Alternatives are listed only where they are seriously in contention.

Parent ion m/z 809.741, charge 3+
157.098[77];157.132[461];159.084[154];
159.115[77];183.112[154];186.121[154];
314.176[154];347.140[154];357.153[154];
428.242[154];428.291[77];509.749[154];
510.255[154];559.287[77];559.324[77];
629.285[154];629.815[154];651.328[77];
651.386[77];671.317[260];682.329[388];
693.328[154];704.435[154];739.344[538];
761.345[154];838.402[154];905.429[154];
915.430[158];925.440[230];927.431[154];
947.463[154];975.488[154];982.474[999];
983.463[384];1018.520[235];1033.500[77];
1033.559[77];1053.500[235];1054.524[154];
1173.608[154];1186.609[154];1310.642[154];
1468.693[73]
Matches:
- AIEEDLYLAVSAVAGSVGGAEFMK (90%)
Elemental formula: C108H171N25O36S
Share of listed intensity explained: 51%
Fragment assignments:
- 157.098: internal VG
- 157.132: a2
- 314.176: b3
- 671.317: b6
- 682.329: y6
- 739.344: y7
- 838.402: y8
- 925.440: y9
- 947.463: b8
- 982.474: y10
- 1018.520: b9
- 1053.500: y11
- 1186.609: b11-H2O
- 1310.642: y14

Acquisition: Recorded for this sample: organism: Schwanniomyces etchellsii; strain: CECT 11406; material: yeast cells. Protein digestion was performed with trypsin. Spectra were acquired on TripleTOF 6600+.